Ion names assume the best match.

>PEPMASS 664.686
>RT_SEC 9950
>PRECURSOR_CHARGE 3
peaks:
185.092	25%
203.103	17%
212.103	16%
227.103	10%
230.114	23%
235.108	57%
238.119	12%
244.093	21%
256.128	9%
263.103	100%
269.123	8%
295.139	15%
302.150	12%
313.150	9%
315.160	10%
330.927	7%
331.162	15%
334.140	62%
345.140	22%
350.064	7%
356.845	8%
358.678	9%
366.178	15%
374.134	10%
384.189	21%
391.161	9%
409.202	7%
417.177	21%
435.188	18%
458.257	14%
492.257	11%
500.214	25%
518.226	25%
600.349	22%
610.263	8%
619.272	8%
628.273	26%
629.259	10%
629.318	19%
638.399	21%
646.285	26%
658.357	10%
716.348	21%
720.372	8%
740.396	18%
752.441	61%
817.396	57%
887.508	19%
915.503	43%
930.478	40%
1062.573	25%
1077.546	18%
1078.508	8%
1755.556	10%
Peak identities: 492.257 (y3 +VW(+31.99)R); 629.318 (y4 +H); 315.160 (y4 2+); 716.348 (y5 +S); 358.678 (y5 2+); 817.396 (y6 +T); 409.202 (y6 2+); 930.478 (y7 +L); 1077.546 (y8 +F); 638.399 (b6); 752.441 (b7 +N); 915.503 (b8 +Y); 458.257 (b8 2+); 1062.573 (b9 +F); 238.119 (y3-NH3 2+); 887.508 (a8)
Candidates, best first: {"RPIASLNYFLTSHVW(+31.99)R": 0.85, "anything else": 0.15}
Elemental formula: C92H138N26O24 | Monoisotopic mass: 1991.0377 Da | Share of listed intensity explained: 34% | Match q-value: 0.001 | Source protein: Probable phosphoketolase (CT1524, Q8KCA0) | Location: 515-530 | Taxon: Chlorobaculum tepidum

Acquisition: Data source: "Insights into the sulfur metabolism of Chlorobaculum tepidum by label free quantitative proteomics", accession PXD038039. The sample under study is from Chlorobaculum tepidum TLS. Digest: trypsin. Fragmentation mode: HCD.